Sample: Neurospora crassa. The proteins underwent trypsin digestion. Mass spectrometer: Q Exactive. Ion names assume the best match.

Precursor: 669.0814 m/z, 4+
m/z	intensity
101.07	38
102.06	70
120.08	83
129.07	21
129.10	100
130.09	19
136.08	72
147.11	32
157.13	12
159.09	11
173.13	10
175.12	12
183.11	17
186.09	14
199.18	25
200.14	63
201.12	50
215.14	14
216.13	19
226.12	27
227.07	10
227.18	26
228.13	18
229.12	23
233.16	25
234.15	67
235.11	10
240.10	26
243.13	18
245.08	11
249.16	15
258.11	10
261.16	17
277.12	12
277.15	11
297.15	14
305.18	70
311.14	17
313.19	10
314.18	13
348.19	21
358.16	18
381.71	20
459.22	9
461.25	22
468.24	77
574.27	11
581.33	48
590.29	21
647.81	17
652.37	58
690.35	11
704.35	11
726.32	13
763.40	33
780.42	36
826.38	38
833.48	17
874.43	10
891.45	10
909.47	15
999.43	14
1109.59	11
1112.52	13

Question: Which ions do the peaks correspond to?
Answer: immonium Q (101.07); immonium E (102.06); immonium F (120.08); y1-H2O+ (129.10); y1-NH3+ (130.09); immonium Y (136.08); y1+ (147.11); b2+ (186.09); int(DL-CO) (201.12); int(LE-CO) (215.14); y2-H2O+ (216.13); int(ED-H2O) (227.07); int(DL) (229.12); int(FL-CO) (233.16); y2+ (234.15); int(YA) (235.11); int(EQ-H2O) (240.10); int(LE) (243.13); int(ED) (245.08); int(LY-CO) (249.16); int(EQ) (258.11); int(FL) (261.16); int(FE) (277.12); int(LY) (277.15); b3-NH3+ (297.15); y3+ (305.18); int(QAL) (313.19); b3+ (314.18); int(ALY) (348.19); int(LED) (358.16); y7-H2O++ (381.71); b4+ (461.25); y4+ (468.24); b10++ (574.27); y5+ (581.33); b5+ (590.29); b11++ (647.81); y6+ (652.37); y12++ (690.35); b12++ (704.35); y7-NH3+ (763.40); y7+ (780.42); b14++ (826.38); y8-H2O+ (891.45); y8+ (909.47)

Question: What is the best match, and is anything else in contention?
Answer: {"ANKFEGDKEQFLEDLEQALYASK": "very high, 99%"}

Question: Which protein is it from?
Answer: 6-phosphogluconate dehydrogenase, decarboxylating (ppm-2, Q7SFZ4), residues 311 to 333.

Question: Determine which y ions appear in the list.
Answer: y1, y2, y3, y4, y5, y6, y7, y8 and y12.

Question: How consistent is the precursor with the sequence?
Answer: The calculated m/z is 669.0815, so the error is -0.2 ppm.

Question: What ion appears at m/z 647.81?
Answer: The peak at m/z 647.81 is the ion b11++, which here means the first 11 residues (ANKFEGDKEQF), charge 2+.